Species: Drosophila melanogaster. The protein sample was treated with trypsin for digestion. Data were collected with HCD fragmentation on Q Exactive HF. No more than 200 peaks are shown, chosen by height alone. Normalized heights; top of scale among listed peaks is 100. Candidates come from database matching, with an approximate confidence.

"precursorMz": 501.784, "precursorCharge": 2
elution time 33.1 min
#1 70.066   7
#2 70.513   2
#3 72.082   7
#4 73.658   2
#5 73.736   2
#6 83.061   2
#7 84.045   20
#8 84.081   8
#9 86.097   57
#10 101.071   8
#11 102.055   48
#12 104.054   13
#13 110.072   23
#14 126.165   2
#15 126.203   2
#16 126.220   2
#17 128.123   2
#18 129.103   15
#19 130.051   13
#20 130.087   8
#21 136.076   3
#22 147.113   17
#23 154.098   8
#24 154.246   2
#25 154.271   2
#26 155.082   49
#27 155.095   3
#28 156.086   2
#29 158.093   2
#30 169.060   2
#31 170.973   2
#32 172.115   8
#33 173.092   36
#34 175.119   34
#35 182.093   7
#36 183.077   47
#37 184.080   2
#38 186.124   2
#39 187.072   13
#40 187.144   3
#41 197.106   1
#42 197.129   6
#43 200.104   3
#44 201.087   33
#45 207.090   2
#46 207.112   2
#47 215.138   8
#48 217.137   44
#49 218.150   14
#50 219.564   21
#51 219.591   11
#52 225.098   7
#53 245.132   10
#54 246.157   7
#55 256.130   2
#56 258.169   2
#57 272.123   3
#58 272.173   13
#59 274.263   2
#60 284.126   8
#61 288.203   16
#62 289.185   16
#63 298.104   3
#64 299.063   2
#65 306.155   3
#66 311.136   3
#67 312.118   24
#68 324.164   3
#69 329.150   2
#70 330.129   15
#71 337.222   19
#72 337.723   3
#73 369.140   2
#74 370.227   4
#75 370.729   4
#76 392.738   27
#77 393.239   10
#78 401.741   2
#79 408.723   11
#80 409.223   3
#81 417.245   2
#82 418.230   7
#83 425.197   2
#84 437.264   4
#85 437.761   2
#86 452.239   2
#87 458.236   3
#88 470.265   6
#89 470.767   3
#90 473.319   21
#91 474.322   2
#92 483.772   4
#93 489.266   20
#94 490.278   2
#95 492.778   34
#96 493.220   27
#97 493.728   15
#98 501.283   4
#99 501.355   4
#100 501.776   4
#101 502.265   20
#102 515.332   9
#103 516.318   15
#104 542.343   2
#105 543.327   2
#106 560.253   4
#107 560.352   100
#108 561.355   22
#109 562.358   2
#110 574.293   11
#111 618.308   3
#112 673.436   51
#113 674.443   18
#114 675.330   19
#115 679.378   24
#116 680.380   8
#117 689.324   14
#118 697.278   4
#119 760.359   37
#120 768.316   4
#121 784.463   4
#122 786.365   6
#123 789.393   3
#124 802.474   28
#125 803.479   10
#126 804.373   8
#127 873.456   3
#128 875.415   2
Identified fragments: 84.045 (imm(E-18)), 86.097 (imm(L/I)), 102.055 (a1), 158.093 (y1-17), 173.092 (a2), 175.119 (y1), 183.077 (b2-18), 184.080 (b2-18 iso1), 201.087 (b2), 288.203 (y2), 312.118 (b3-18), 330.129 (b3), 337.222 (y5^2), 337.723 (y5^2 iso1), 392.738 (y6-18^2), 393.239 (y6-18^2 iso1), 401.741 (y6^2), 437.264 (y7^2), 473.319 (y3), 474.322 (y3 iso1), 492.778 (parent-18^2), 542.343 (y4-18), 543.327 (y4-17), 560.352 (y4), 561.355 (y4 iso1), 562.358 (y4 iso2), 673.436 (y5), 674.443 (y5 iso1), 784.463 (y6-18), 802.474 (y6), 803.479 (y6 iso1)
Putative peptide: EAELSK[+57.0215]LR (confidence 0.90)
Monoisotopic mass: 1001.5506 Da | Bonds covered: 7 of 7 | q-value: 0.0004